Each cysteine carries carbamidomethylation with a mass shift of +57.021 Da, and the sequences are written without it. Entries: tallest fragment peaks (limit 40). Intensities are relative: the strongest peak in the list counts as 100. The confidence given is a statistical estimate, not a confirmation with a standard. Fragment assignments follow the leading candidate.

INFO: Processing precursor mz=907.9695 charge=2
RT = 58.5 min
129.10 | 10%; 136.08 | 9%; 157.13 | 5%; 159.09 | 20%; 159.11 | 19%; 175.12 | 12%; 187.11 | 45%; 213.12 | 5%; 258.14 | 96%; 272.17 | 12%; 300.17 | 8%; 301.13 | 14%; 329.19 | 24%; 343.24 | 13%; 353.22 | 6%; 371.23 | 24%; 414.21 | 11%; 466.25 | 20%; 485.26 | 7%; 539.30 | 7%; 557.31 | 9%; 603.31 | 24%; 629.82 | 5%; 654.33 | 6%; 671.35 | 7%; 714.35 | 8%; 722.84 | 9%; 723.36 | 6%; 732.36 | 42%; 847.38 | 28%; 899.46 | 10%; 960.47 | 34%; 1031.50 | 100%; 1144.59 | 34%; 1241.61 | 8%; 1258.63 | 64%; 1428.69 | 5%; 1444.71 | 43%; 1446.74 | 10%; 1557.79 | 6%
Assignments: {"159.09": "immonium W", "159.11": "a2+", "175.12": "y1+", "187.11": "b2+", "258.14": "b3+", "272.17": "y2+", "300.17": "LW internal", "301.13": "WN internal", "329.19": "y3+", "343.24": "a4+", "353.22": "b4-H2O+", "371.23": "b4+", "414.21": "LWN internal", "466.25": "y4+", "539.30": "b5-H2O+", "557.31": "b5+", "603.31": "y5+", "629.82": "y11++", "654.33": "b6-NH3+", "671.35": "b6+", "714.35": "y6-H2O+", "732.36": "y6+", "847.38": "y7+", "899.46": "precursor-NH3++", "960.47": "y8+", "1031.50": "y9+", "1144.59": "y10+", "1241.61": "y11-NH3+", "1258.63": "y11+", "1444.71": "y12+", "1557.79": "y13+"}
Top candidate: SVALWNIALDEHHGPR
Est. probability: 99%
Calculated monoisotopic mass: 1813.9224 Da
Precursor error: +1.1 ppm
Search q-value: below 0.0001
Observed mass: 1813.924 Da
Stretches of unproven order: S1-V2

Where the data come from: The sample was sourced from Dreissena polymorpha. The sample was digested using trypsin. Measurements were performed with Q Exactive as the instrument.